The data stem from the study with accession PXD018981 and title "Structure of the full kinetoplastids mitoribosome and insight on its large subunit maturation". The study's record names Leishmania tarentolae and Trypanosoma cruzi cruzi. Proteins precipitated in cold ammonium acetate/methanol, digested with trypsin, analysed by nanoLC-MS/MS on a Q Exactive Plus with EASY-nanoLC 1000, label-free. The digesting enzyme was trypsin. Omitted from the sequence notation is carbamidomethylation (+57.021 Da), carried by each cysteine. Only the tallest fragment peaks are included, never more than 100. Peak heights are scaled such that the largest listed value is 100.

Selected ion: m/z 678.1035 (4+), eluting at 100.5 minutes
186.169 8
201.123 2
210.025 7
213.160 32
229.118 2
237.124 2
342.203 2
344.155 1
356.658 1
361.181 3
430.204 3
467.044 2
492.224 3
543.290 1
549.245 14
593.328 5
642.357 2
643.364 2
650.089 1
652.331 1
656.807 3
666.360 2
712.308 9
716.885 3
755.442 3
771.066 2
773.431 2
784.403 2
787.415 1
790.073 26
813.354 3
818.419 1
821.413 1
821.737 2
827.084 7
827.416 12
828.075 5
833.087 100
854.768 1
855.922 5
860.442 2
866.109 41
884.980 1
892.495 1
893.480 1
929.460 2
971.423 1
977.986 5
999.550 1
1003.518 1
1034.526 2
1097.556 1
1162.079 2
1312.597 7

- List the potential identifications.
  IVEGSRLPFGGKRPPFGTTYGMGER, firm, 99%

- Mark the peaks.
    201.123 internal-VE-CO
  213.160 b2
  229.118 internal-VE
  342.203 b3
  344.155 y3-NH3
  356.658 y6++
  361.181 y3
  430.204 internal-EGSR
  492.224 y4
  549.245 y5
  642.357 b6
  643.364 internal-PFGGKR
  652.331 y18+++
  656.807 y12++
  712.308 y6
  755.442 b7
  771.066 y21+++
  790.073 y22+++
  813.354 y7
  827.416 y15++
  833.087 y23+++
  855.922 y16++
  866.109 y24+++
  929.460 y17++
  971.423 y9
  977.986 y18++
  1034.526 y19++
  1312.597 y12

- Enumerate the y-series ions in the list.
  y3, y4, y5, y6, y7, y9, y12, y15, y16, y17, y18, y19, y21, y22, y23 and y24.